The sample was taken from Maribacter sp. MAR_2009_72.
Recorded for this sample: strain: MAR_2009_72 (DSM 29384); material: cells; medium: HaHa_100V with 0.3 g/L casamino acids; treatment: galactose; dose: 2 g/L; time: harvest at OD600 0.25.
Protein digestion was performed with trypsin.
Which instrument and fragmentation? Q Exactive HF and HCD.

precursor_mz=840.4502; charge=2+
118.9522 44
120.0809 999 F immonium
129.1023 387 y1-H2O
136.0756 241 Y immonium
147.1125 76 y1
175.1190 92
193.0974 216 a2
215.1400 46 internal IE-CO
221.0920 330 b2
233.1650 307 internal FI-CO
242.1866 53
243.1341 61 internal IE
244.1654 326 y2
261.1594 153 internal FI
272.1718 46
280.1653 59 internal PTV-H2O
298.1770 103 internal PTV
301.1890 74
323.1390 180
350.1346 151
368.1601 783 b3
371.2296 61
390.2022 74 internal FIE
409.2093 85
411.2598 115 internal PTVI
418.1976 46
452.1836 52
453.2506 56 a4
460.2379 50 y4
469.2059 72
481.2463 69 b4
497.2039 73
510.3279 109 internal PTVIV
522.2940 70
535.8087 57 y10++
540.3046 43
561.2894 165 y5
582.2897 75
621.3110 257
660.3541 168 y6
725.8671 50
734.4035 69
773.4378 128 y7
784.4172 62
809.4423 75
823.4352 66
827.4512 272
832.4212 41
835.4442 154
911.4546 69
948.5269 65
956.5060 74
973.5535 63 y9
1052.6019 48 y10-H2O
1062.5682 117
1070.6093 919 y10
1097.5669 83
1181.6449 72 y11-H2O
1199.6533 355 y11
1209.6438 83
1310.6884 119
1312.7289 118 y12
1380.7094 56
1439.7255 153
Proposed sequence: GYFIEPTVIVTTDPK (confidence 99%)
Error: +2.4 ppm | Matched intensity: 68% | Bond coverage: 11 of 14 | Measured neutral mass: 1678.886 Da